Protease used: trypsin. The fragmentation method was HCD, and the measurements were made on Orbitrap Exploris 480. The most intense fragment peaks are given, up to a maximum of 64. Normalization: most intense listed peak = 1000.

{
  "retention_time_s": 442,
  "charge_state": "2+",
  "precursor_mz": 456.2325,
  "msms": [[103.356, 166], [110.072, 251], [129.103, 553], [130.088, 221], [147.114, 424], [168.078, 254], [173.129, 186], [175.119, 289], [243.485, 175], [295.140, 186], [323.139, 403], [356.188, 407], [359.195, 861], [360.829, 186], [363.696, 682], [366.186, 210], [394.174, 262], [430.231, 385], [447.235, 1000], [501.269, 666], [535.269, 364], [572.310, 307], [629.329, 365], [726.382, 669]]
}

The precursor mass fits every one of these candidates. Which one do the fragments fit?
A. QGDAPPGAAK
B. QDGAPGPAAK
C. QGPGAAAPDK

C, which is QGPGAAAPDK. Matched b and y ions stand at 3 for A, 1 for B and 8 for C.

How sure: good
Fragment matches: 147.114 [y1]; 359.195 [y3]; 430.231 [y4]; 501.269 [y5]; 572.310 [y6]; 629.329 [y7]; 726.382 [y8]; 363.696 [y8++]; 129.103 [y1-H2O]; 130.088 [y1-NH3]; 168.078 [b2-H2O]; 323.139 [b4-NH3]; 394.174 [b5-NH3]; 535.269 [b7-H2O]; 447.235 [precursor-H2O++]